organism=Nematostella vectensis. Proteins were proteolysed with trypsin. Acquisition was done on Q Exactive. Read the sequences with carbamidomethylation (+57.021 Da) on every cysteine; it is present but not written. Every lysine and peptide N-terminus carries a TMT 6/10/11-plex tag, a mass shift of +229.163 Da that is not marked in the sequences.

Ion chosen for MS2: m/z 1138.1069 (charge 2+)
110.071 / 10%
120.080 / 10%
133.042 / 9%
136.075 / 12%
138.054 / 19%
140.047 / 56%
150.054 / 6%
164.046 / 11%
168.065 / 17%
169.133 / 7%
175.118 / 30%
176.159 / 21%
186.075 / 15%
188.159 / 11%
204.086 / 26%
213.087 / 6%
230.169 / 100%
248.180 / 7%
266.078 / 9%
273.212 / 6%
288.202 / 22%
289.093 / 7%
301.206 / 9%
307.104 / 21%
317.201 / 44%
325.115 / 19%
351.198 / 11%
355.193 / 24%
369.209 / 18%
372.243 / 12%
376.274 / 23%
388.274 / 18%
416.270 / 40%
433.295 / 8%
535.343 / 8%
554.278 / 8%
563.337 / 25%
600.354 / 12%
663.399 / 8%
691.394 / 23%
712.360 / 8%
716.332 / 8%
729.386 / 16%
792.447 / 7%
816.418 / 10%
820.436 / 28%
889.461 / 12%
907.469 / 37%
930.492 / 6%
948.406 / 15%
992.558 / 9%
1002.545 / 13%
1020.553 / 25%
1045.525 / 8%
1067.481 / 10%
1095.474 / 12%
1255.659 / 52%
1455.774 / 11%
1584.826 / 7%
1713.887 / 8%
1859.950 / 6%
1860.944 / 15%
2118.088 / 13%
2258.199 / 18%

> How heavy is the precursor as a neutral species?
2274.199 Da; that is (m/z − 1.00728) times 2.

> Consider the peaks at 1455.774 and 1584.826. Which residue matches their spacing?
The observed gap, 129.052, agrees with the residue mass of glutamate (E), 129.043.

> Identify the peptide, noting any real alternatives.
SVFQESLPLTQSPSQELR
Estimated probability: 0.99
Other candidates: nothing close

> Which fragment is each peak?
* 120.080 = immonium F
* 175.118 = y1
* 230.169 = intact tag
* 288.202 = y2
* 317.201 = b1
* 388.274 = a2
* 416.270 = b2
* 535.343 = a3
* 563.337 = b3
* 663.399 = a4
* 691.394 = b4
* 712.360 = y6-NH3
* 729.386 = y6
* 792.447 = a5
* 816.418 = y7
* 820.436 = b5
* 889.461 = b6-H2O
* 907.469 = b6
* 992.558 = a7
* 1002.545 = b7-H2O
* 1020.553 = b7
* 1045.525 = y9
* 1255.659 = y11
* 1455.774 = y13
* 1584.826 = y14
* 1713.887 = b14-NH3
* 1859.950 = y16

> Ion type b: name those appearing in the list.
b1, b2, b3, b4, b5, b6 and b7.

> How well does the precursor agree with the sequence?
From the calculated m/z, 1138.1102, an error of -2.9 ppm follows.

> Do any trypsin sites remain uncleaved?
The peptide contains none.

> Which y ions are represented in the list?
y1, y2, y6, y7, y9, y11, y13, y14 and y16.